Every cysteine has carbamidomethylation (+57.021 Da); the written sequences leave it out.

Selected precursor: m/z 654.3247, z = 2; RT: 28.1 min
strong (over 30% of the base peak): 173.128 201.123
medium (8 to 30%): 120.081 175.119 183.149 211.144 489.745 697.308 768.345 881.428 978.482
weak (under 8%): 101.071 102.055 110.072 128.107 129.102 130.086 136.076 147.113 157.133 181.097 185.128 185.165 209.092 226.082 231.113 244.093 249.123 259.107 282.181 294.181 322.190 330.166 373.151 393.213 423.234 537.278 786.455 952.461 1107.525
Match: SIEPLACNTFR, probability 99%
Modifications: only the fixed ones; Molecular formula: C56H90N16O18S; Theoretical neutral mass: 1306.6340 Da; Intensity explained: 85%; Bonds covered: 9 of 10; Protein match: NAD(P)H-flavin reductase (fre, B6EPB0); Organism: Aliivibrio salmonicida; Order not fixed by the main ion series: S1-I2
Peaks accounted for:
imm. E	102.055
imm. F	120.081
LA-CO internal	157.133
a2	173.128
y1	175.119
PL-CO internal	183.149
LA internal	185.128
b2	201.123
PL internal	211.144
TF-H2O internal	231.113
TF internal	249.123
PLA internal	282.181
y2	322.190
b3	330.166
y3	423.234
y8^2+	489.745
y4	537.278
y5	697.308
y6	768.345
y7	881.428
y8	978.482
y9	1107.525

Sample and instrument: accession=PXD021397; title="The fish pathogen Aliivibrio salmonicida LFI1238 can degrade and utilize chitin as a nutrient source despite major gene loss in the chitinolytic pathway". The biological source of the sample is Aliivibrio salmonicida LFI1238. The protease used was trypsin. Acquisition details: instrument Q Exactive, fragmentation HCD.